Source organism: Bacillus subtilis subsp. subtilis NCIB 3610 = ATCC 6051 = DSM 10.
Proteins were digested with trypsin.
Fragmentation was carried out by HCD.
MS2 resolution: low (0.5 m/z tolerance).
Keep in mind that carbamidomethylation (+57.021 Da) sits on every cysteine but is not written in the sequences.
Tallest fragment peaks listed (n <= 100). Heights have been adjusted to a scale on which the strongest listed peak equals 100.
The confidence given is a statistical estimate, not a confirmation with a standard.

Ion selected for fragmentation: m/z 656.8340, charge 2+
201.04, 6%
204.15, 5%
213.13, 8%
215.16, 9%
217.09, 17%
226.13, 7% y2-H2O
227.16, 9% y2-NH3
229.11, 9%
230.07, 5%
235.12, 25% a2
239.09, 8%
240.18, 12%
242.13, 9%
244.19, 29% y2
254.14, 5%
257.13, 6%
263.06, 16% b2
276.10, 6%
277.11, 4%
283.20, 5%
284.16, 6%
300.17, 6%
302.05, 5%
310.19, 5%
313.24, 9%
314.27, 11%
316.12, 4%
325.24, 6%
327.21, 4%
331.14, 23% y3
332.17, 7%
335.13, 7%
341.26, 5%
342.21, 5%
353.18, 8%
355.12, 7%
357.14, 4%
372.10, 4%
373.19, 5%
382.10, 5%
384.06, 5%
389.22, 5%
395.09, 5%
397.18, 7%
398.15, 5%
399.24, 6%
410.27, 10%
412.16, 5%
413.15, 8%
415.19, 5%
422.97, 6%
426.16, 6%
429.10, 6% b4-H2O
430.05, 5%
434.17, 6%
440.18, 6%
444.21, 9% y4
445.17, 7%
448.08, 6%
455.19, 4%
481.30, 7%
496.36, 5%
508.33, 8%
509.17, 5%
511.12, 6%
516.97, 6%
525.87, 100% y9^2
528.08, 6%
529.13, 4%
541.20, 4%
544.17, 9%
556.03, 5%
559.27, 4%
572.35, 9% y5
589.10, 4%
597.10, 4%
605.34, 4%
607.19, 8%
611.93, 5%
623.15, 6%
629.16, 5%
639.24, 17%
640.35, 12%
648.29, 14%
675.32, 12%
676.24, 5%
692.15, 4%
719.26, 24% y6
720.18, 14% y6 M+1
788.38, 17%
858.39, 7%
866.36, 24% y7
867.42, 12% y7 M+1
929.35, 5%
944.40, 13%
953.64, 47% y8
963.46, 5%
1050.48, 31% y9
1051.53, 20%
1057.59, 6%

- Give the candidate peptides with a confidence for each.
  FDPSFFQISPK (confident, 99%)

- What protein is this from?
  Polyketide synthase PksJ (pksJ, P40806), residues 1828 to 1838.

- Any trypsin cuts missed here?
  There are none.

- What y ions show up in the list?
  y2, y3, y4, y5, y6, y7, y8 and y9.

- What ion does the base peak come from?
  m/z 525.87 is identified as y9^2, representing the last 9 residues (PSFFQISPK), charge 2+.